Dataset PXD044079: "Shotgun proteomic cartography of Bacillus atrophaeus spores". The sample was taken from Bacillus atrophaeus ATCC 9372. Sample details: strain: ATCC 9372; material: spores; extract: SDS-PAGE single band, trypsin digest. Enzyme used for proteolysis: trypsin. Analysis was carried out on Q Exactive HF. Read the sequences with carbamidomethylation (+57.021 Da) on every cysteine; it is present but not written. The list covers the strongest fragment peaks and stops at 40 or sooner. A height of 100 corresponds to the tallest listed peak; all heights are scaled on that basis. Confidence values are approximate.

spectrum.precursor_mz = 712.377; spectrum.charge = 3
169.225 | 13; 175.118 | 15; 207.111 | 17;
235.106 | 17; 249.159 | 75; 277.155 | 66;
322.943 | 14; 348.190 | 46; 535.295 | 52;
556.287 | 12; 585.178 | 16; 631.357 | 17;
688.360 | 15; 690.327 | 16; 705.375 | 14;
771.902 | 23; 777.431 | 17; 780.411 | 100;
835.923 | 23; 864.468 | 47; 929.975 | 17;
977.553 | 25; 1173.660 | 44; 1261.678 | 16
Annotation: y5 = 535.30, y8 = 777.43, y9 = 864.47, y10 = 977.55, y12 = 1173.66, y14^2+ = 688.36, y16^2+ = 780.41, y19^2+ = 929.98, b2 = 277.16, b3 = 348.19, y16-NH3^2+ = 771.90, y17-H2O^2+ = 835.92, a2 = 249.16, YA-CO internal = 207.11, YA internal = 235.11
Likeliest peptide: IYAVEPSDSPVLSGGKPGPHK
Confidence in the match: 90%
Competing matches: none close
Modified residues: none; From protein: Cysteine synthase (BATR1942_18975, A0ABN3ZKM5); Location: 200-220; Protein's organism: Bacillus atrophaeus; Order taken from the database: I1-Y2, V4-E5, P6-S7, D8-S9, P10-V11, G14-K16, P17-K21